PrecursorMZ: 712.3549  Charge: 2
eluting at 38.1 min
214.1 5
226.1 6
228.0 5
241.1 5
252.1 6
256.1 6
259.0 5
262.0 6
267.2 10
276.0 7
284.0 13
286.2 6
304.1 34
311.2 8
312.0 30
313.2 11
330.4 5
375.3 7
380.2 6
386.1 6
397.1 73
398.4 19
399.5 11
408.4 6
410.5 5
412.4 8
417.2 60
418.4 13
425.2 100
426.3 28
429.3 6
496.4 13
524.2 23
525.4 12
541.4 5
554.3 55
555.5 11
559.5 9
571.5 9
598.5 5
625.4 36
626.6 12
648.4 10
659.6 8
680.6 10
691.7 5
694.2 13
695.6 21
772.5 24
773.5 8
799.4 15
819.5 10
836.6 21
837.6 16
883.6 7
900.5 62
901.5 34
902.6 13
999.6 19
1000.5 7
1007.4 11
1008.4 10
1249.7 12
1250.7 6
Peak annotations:
304.1	y2+
417.2	y3+
554.3	y4+
625.4	y5+
772.5	y6+
900.5	y7+
999.6	y8+
241.1	b2+
312.0	b3+
425.2	b4+
524.2	b5+
799.4	b7+
1007.4	b9+
1249.7	b11+
286.2	y2-H2O+
284.0	a3+
397.1	a4+
496.4	a5+
418.4	y3+ iso1
426.3	b4+ iso1
555.5	y4+ iso1
626.6	y5+ iso1
773.5	y6+ iso1
901.5	y7+ iso1
1000.5	y8+ iso1
1250.7	b11+ iso1
Ranking:
#1 (pyro)-QEALVQM(ox)AHLER (99%)
Mods: cyclisation to pyroglutamate on the N-terminus and oxidation on M7
Calculated mass: 1422.6925 Da
Error: +1.9 ppm
Explained intensity: 68%
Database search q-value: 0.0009
Protein match: Leucine-rich repeat-containing protein 23 (Lrrc23, O35125)
Location: 287-298
Observed mass: 1422.695 Da
Residues whose order the peaks leave open: Q1-E2

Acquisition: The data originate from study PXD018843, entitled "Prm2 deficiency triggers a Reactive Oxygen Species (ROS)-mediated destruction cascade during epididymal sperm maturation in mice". Organism(s): Mus musculus. Enzyme: trypsin. Instrument and fragmentation method: LTQ Orbitrap Elite, CID. The fragment scans are low resolution (about ±0.5 m/z).